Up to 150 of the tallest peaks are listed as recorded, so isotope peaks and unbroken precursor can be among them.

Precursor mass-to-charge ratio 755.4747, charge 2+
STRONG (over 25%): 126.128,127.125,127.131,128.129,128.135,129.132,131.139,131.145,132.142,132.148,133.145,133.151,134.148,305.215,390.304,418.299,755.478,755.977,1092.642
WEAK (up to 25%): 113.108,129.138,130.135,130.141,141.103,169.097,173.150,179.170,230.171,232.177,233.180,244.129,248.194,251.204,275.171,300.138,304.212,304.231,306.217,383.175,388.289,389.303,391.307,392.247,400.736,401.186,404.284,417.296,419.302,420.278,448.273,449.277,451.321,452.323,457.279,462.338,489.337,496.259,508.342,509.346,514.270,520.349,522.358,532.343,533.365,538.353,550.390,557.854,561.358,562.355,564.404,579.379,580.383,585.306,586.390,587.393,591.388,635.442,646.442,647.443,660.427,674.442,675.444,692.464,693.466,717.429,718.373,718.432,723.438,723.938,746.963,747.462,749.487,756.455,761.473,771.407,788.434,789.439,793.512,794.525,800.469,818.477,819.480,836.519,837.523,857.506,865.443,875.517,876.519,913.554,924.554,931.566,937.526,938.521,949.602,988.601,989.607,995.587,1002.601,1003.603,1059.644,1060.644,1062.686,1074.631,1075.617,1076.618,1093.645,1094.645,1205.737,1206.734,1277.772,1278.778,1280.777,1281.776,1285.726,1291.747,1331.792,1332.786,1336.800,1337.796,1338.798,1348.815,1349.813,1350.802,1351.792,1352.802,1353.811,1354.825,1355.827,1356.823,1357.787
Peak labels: y1 +K[TMTpro] at 451.321, y2 +A at 522.358, y3 +L at 635.442, y4 +N at 749.487, y5 +S at 836.519, y6 +I at 949.602, y7 +I at 1062.686, b1 +[TMTpro]-E[Methyl] at 448.273, b2 +I at 561.358, b3 +I at 674.442, b4 +S at 761.473, b5 +N at 875.517, b6 +L at 988.601, b7 +A at 1059.644, b5-H2O at 857.506, a1 at 420.278, a2 at 533.365, a3 at 646.442, precursor-NH3^2 at 746.963, precursor^2 at 755.478, intact tag at 305.215, reporter ion at 126.128, reporter ion at 127.125, reporter ion at 127.131, reporter ion at 128.129, reporter ion at 128.135, reporter ion at 129.132, reporter ion at 129.138, reporter ion at 130.135, reporter ion at 130.141, reporter ion at 131.139, reporter ion at 131.145, reporter ion at 132.142, reporter ion at 132.148, reporter ion at 133.145, reporter ion at 133.151, reporter ion at 134.148, intact tag+i at 306.217, b1+i at 449.277, y1+i at 452.323, b3+i at 675.444, precursor-NH3^2+i at 747.462, precursor^2+i at 755.977, y5+i at 837.523, b5+i at 876.519, b6+i at 989.607, b7+i at 1060.644
Proposed peptides: {"[TMTpro]-E[Methyl]IISNLAK[TMTpro]": "probable"}
PTMs: a TMTpro tag on the N-terminus, methylation on E1 and a TMTpro tag on K8
Chemical formula: C56[13C]14H122N12[15N]4O19
Theoretical neutral mass: 1508.9423 Da
Cleavages seen: 7 of 7
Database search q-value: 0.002
Protein match: Splicing factor 3B subunit 1 (SF3B1, O75533)
Protein positions: 595-602
Species: Homo sapiens
Measured neutral mass: 1508.935 Da
Stretches of unproven order: none

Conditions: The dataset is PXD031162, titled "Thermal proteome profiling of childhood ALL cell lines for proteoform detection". Biological source: Homo sapiens. The protease here was trypsin. Which instrument and fragmentation? Q Exactive HF and HCD.